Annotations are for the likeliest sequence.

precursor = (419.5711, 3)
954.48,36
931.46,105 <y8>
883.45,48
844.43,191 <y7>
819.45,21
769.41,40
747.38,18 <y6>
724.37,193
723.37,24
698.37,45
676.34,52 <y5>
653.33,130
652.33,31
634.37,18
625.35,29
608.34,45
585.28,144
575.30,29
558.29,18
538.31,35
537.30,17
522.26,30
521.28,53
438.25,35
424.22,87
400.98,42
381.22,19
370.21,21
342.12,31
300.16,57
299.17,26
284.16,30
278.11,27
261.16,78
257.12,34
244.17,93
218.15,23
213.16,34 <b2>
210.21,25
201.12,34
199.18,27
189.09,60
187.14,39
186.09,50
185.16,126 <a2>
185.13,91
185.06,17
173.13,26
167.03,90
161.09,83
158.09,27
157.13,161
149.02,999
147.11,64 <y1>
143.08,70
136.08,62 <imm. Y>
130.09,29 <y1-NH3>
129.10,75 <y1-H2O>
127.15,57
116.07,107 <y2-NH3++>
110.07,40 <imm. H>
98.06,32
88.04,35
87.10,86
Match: VLLSPAHQYTK (0.99)
Precursor mass error: -0.8 ppm
Bonds covered: 6 of 10
Species: Nitrososphaera viennensis

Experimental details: In terms of species, the sample is from Nitrososphaera viennensis EN76. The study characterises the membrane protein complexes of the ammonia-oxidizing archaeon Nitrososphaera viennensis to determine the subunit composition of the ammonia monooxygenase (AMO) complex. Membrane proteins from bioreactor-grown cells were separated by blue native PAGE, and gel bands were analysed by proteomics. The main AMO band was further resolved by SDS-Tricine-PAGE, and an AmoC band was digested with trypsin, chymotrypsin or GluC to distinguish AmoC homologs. Recorded for this sample: strain: EN76; material: membrane fraction; medium: freshwater medium with ammonium chloride and pyruvate; setting: continuous bioreactor culture; extract: n-dodecyl-beta-D-maltoside solubilised membrane proteins, gel bands. enzyme=trypsin. Measured on Q Exactive HF. Note that fragments of known charge are reported as if singly charged.